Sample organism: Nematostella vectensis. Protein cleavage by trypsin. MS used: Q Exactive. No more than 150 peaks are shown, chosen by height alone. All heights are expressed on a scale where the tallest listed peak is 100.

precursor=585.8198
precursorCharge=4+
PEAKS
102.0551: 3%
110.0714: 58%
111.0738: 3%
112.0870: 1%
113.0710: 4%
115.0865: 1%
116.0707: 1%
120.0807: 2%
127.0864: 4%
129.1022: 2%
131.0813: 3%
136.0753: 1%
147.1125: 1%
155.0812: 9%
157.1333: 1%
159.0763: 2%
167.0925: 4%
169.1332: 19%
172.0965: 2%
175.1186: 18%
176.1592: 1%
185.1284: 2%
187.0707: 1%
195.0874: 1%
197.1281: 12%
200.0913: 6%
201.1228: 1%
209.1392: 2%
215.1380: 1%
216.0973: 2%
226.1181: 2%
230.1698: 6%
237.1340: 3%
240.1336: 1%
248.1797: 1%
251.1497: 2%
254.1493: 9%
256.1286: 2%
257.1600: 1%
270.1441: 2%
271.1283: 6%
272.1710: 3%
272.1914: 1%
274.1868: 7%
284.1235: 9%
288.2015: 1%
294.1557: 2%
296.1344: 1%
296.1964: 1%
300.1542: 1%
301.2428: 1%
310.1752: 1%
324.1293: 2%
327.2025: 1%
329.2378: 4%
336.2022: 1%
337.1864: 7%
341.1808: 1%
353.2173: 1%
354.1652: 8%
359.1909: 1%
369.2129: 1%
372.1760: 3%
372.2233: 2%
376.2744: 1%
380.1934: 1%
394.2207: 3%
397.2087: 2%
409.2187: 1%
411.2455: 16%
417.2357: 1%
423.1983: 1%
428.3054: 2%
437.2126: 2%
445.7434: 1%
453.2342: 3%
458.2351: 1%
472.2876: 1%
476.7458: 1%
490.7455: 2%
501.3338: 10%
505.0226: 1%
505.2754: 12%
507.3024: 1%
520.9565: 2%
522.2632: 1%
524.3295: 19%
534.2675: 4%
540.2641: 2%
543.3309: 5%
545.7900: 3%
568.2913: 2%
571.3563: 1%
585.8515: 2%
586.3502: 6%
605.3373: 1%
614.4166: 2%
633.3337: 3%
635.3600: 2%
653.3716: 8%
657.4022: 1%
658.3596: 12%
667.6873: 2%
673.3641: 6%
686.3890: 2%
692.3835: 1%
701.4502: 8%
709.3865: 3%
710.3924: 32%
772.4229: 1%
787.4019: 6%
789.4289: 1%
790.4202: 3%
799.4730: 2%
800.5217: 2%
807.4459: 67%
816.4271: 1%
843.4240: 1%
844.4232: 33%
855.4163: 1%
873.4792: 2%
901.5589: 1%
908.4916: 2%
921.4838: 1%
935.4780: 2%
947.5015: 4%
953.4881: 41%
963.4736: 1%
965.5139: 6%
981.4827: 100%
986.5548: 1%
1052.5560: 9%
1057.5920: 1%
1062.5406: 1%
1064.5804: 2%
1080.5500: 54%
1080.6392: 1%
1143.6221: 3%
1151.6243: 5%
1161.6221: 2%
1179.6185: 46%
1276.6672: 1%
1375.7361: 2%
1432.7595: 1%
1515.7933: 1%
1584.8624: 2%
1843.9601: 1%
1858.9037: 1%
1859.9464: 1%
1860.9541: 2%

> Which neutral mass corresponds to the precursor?
That works out to 2339.250 Da: (m/z − 1.00728) × 4.

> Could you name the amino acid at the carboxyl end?
Arginine, i.e. R.

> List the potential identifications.
1) [TMT6plex]-VVDDEGHVVPVGTPGELHVR - confident

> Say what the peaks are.
102.06: imm(E), 110.07: imm(H), 111.07: imm(H) M+1, 112.09: imm(R-NH3), 127.09: int. PG-CO, 131.08: int. GT-CO, 155.08: int. PG, 159.08: int. GT, 167.09: int. GH-CO, 169.13: int. VP-CO, 175.12: y1, 187.07: int. EG, 195.09: int. GH, 197.13: int. VP, 209.14: int. HV-CO, 230.17: tag ion, 237.13: int. HV, 251.15: int. LH, 254.15: int. PVG, 256.13: int. GTP, 257.16: y2-NH3, 274.19: y2, 284.12: int. PGE, 294.16: int. GHV, 296.20: int. VVP, 300.15: int. GEL, 301.24: a1, 324.13: int. EGH, 329.24: b1, 336.20: int. HVV, 353.22: int. VPVG, 380.19: int. ELH, 394.22: y3-NH3, 397.21: int. PGEL, 411.25: y3, 423.20: int. EGHV, 428.31: b2, 437.21: int. GELH, 445.74: y8-H2O++, 507.30: y4-NH3, 524.33: y4, 534.27: int. PGELH, 543.33: b3, 633.33: int. PGELHV, 635.36: y5-H2O, 653.37: y5, 658.36: b4, 692.38: y6-H2O, 710.39: y6, 787.40: b5, 789.43: y7-H2O, 790.42: y7-NH3, 807.45: y7, 816.43: a6, 844.42: b6, 908.49: y8, 947.50: y9-H2O, 953.49: a7, 963.47: b7-H2O, 965.51: y9, 981.48: b7, 1052.56: a8, 1062.54: b8-H2O, 1064.58: y10, 1080.55: b8, 1143.62: y11-H2O, 1151.62: a9, 1179.62: b9, 1276.67: b10, 1375.74: b11, 1432.76: b12, 1515.79: b13-H2O

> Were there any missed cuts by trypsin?
Missed cleavages: none.

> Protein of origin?
Uncharacterized protein (NEMVEDRAFT_v1g188797, A7SE80), residues 379 to 398.